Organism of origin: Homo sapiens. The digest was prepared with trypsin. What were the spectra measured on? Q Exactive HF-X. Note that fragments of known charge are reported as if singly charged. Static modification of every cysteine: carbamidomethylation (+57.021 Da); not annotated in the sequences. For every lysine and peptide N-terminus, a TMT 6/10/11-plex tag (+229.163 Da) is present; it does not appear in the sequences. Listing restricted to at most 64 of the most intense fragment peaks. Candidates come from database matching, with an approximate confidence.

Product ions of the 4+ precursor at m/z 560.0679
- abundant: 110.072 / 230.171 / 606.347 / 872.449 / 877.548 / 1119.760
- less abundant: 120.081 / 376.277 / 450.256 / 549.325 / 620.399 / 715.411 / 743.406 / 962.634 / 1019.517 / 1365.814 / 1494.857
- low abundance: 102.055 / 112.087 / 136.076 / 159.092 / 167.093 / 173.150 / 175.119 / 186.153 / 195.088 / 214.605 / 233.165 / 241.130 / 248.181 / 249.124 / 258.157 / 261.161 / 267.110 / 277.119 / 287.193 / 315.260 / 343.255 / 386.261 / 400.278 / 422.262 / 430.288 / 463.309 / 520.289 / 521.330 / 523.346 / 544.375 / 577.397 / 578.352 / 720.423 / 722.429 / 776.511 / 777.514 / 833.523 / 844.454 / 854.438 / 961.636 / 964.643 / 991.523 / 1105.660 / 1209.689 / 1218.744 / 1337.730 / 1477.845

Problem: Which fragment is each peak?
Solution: imm(E) (102.055), imm(H) (110.072), imm(R-NH3) (112.087), imm(F) (120.081), imm(Y) (136.076), int(GH-CO) (167.093), int(GH) (195.088), cleaved tag (230.171), int(FI-CO) (233.165), int(EF-CO) (249.124), int(TR) (258.157), int(FI) (261.161), int(HE) (267.110), int(EF) (277.119), b1 (287.193), y1 (376.277), a2 (422.262), b2 (450.256), a3 (521.330), y2 (523.346), b3 (549.325), a4 (578.352), b4 (606.347), y3 (620.399), a5 (715.411), b5 (743.406), a6 (844.454), b6-H2O (854.438), b6 (872.449), y5 (877.548), a7 (991.523), b7 (1019.517), y7 (1105.660), y8 (1218.744), y9 (1365.814), y10 (1494.857)

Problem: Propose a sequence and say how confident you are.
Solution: GYVGHEFILDTRPFK
P(correct): 0.99

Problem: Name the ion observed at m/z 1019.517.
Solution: m/z 1019.517 is identified as b7, representing the first 7 residues (GYVGHEF), charge 1+.

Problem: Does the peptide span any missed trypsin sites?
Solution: Missed cleavages: none.